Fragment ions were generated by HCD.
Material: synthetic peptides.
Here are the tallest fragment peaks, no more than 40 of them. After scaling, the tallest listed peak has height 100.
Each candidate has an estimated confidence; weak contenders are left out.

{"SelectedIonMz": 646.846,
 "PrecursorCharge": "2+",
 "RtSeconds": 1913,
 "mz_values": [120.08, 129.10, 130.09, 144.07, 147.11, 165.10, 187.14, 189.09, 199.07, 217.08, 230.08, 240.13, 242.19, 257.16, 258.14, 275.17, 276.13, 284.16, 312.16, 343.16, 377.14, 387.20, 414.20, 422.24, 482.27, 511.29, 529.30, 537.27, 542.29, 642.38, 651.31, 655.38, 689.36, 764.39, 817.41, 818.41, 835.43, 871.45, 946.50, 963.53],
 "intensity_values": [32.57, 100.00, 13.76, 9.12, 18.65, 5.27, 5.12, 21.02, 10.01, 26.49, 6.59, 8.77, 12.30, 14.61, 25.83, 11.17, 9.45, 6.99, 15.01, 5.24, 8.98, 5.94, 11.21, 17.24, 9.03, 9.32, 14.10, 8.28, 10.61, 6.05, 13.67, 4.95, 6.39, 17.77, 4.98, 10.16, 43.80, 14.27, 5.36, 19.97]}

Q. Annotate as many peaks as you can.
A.
147.11	y1 +K
275.17	y2 +Q
422.24	y3 +F
537.27	y4 +D
651.31	y5 +N
764.39	y6 +L
835.43	y7 +A
963.53	y8 +K
482.27	y8^2
217.08	b2 +DT
529.30	b5 +LKA
642.38	b6 +L
871.45	b8 +ND
129.10	y1-H2O
130.09	y1-NH3
257.16	y2-H2O
258.14	y2-NH3
817.41	y7-H2O
818.41	y7-NH3
946.50	y8-NH3
199.07	b2-H2O
312.16	b3-H2O
511.29	b5-H2O
189.09	a2
230.08	int(ND)
242.19	int(LK)
276.13	int(FQ)
343.16	int(LND)
377.14	int(NDF)
414.20	int(ALND)
120.08	imm. F

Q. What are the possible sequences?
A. DTLKALNDFQK
Confidence: 99%

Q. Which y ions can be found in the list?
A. y1, y2, y3, y4, y5, y6, y7 and y8.

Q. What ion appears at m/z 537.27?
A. m/z 537.27 is identified as y4, representing the last 4 residues (DFQK), charge 1+.

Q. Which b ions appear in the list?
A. b2, b5, b6 and b8.